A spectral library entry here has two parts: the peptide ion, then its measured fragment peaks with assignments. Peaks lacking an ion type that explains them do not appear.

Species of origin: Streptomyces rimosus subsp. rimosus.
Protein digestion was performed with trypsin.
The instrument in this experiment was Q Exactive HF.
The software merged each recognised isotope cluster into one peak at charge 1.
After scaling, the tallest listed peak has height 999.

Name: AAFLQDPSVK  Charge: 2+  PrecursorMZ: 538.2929
84.045  34 immonium Q-NH3; 84.082  54 immonium K-NH3; 86.097  393 immonium L/I;
101.072  97 immonium Q; 115.087  229 a2; 120.081  999 immonium F;
129.103  62 y1-H2O; 130.087  39 y1-NH3; 143.082  143 b2;
147.113  73 y1; 185.092  34 int. PS; 191.118  65 int. AF-CO;
213.087  18 int. DP; 214.156  17 int. LQ-CO; 219.113  33 int. AF;
233.165  220 int. FL-CO; 242.150  40 int. LQ; 244.093  38 int. QD;
246.181  55 y2; 261.160  59 int. FL; 262.152  278 a3;
290.151  218 b3; 333.213  31 y3; 337.184  28 y6++;
357.177  22 int. LQD; 403.235  20 b4; 412.258  43 y4-H2O;
430.267  732 y4; 545.295  96 y5; 655.340  45 y6-H2O;
656.327  125 y6-NH3; 673.353  291 y6; 786.434  268 y7;
933.501  90 y8
Probability: 99%

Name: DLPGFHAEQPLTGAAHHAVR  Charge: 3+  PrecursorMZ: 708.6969
155.082  96 int. PG; 173.092  46 int. AE-CO; 175.120  240 y1;
183.150  56 int. LP-CO; 201.088  55 int. AE; 201.124  422 a2;
209.105  47 int. HA; 211.144  25 int. LP; 226.119  89 int. QP;
229.119  74 b2; 274.188  26 y2; 302.150  41 int. PGF;
345.225  103 y3; 345.694  29 y6++; 466.208  28 int. HAEQ;
482.287  220 y4; 510.247  68 int. PGFHA; 619.343  347 y5;
620.832  46 y12-NH3++; 690.385  167 y6; 761.417  83 y7;
818.441  490 y8; 867.409  50 b8; 902.464  30 y9-NH3;
919.488  783 y9; 995.462  251 b9; 1032.579  52 y10;
1111.615  27 y11-H2O; 1129.626  549 y11; 1205.595  28 b11;
1206.593  38 b11 isotope; 1257.682  36 y12; 1386.731  42 y13;
1457.763  155 y14; 1576.808  30 y15-H2O; 1594.827  278 y15;
1798.920  114 y17; 1877.954  117 y18-H2O; 1895.967  999 y18
Probability: 99%

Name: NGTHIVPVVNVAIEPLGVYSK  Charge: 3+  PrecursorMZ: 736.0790
157.134  81 int. AI-CO; 169.134  261 int. VP-CO; 171.113  62 int. VA;
185.129  62 int. AI; 186.124  91 int. VN-CO; 197.129  220 int. VP;
214.119  300 int. VN; 215.139  53 int. IE-CO; 234.145  139 y2;
243.133  58 int. IE; 268.165  104 int. PLG; 285.156  65 int. NVA;
367.235  99 int. PLGV; 379.197  87 y3-H2O; 397.208  279 y3;
409.730  65 b8++; 410.180  98 b4; 410.239  122 int. PVVN;
478.267  70 y4-H2O; 495.270  70 a5; 496.276  103 y4;
523.264  340 b5; 530.303  63 int. PLGVY; 553.300  216 y5;
605.304  91 b6-NH3; 617.326  51 int. PLGVYS; 622.332  806 b6;
719.386  201 b7; 763.436  983 y7; 790.459  49 a8;
818.453  875 b8; 874.471  211 y8-H2O; 892.477  298 y8;
917.523  579 b9; 1005.564  377 y9; 1031.566  999 b10;
1076.602  444 y10; 1130.636  227 b11; 1201.674  54 b12
Probability: 99%

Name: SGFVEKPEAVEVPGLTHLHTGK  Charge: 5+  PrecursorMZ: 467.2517
187.108  102 y2-NH3; 204.135  100 y2; 268.167  67 int. PGL;
292.129  138 b3; 298.142  68 int. PEA; 305.183  85 y3;
338.184  55 y6-NH3++; 352.198  73 int. LTH; 391.201  45 b4;
397.215  86 y7++; 426.236  70 int. KPEA; 442.241  107 y4;
506.276  74 int. PGLTH; 636.348  60 y12-NH3++; 674.366  35 y6-H2O;
692.383  88 y6; 793.433  85 y7; 906.522  53 y8;
945.470  299 b9; 963.542  301 y9; 1042.590  120 y10-H2O;
1044.541  92 b10; 1060.594  999 y10
Probability: 99%

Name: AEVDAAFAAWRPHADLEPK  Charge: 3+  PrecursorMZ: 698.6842
147.113  172 y1; 173.093  643 a2; 201.088  841 b2;
226.156  187 y2-H2O; 244.166  999 y2; 258.110  217 int. DAA;
286.140  133 int. VDA; 300.157  141 b3; 355.197  171 y3-H2O;
486.295  171 y4; 889.452  91 y8-NH3; 906.467  82 y8;
1248.659  121 y10; 1319.693  188 y11; 1390.725  262 y12;
1537.795  430 y13; 1608.835  337 y14; 1679.869  364 y15;
1794.899  615 y16; 1893.967  385 y17
Probability: 99%